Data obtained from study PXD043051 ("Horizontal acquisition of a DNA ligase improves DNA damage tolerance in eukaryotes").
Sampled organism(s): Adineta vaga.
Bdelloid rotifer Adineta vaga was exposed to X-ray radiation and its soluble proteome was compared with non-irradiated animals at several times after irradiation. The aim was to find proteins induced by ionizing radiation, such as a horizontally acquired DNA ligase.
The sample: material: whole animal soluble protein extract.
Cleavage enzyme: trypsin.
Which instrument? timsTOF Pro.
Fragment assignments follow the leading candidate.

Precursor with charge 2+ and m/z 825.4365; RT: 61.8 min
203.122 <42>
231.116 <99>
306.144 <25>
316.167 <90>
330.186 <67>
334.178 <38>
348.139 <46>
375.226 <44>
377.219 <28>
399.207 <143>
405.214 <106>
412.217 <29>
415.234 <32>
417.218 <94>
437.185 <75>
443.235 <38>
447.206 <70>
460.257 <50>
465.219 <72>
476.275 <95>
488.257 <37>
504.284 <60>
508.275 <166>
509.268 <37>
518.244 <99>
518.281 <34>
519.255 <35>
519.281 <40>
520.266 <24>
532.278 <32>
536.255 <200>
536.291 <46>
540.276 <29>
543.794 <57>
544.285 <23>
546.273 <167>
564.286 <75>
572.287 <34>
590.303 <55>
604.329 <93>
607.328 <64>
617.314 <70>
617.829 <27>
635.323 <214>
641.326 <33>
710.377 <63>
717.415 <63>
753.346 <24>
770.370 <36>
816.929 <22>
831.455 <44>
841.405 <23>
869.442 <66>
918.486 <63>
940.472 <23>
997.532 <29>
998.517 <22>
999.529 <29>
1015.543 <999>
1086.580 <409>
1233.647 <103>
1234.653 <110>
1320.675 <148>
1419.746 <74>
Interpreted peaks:
y9: 1015.543
y10: 1086.580
b6: 635.323
b5-H2O: 546.273
y9^2: 508.275
y12: 1320.675
b4-H2O: 399.207
y11+i: 1234.653
int(VSFA): 405.214
y11: 1233.647
b2: 231.116
y4: 476.275
b4: 417.218
y5: 604.329
int(FAP): 316.167
b5: 564.286
y13: 1419.746
b6-H2O: 617.314
b3: 330.186
a6: 607.328
y8: 918.486
y13^2: 710.377
y6: 717.415
y10^2: 543.794
a5: 536.291
y7: 831.455
y3: 375.226
a2: 203.122
int(VSF): 334.178
int(PSNLQT): 641.326
y9-H2O: 997.532
int(PSNL): 412.217
int(PSNLQ): 540.276
int(SFA): 306.144
y9-NH3: 998.517
Peptide candidates:
1. MVVSFAPSNLQTEVK	near certain, 99%
Molecular formula: C73H120N18O23S; Monoisotopic mass: 1648.8494 Da; Intensity explained: 74%; Cleavages seen: 11 of 14; Measured neutral mass: 1648.858 Da; Stretches of unproven order: M1-V2, E13-K15